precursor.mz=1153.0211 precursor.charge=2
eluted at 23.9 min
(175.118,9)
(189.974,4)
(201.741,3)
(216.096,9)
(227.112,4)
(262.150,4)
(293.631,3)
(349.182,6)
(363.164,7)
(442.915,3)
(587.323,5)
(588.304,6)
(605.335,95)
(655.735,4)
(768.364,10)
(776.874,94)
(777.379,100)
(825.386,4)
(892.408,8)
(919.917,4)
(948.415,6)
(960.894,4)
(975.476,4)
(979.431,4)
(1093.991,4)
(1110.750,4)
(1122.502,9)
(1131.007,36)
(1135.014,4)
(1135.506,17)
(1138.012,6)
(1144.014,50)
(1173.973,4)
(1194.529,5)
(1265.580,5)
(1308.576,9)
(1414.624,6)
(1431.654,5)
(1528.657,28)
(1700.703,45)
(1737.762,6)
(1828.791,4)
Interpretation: TNFSTSDNINYRDGDKQSSR (prob. 0.99)
Mods: none
Monoisotopic mass: 2304.0367 Da
Source protein: GldJ (gldJ, A5FJM9)
Taxon: Flavobacterium johnsoniae
Precursor neutral mass: 2304.028 Da
Peaks accounted for: y1+ at 175.118, b2+ at 216.096, y2+ at 262.150, y3+ at 349.182, b3+ at 363.164, y5-H2O+ at 587.323, y5-NH3+ at 588.304, y5+ at 605.335, y13-NH3++ at 768.364, y13++ at 776.874, y7+ at 777.379, y14-H2O++ at 825.386, y8+ at 892.408, y16-NH3++ at 919.917, y19-NH3++ at 1093.991, p-H2O++ at 1144.014, y10-NH3+ at 1194.529, y11-NH3+ at 1308.576, b13+ at 1528.657, b15+ at 1700.703, y15-NH3+ at 1737.762, b16+ at 1828.791

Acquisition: The sample was obtained from Flavobacterium johnsoniae UW101. Sample details: strain: UW101; extract: SDS-PAGE gel bands, trypsin digest. The proteins underwent trypsin digestion. MS/MS acquired on Orbitrap Fusion Lumos.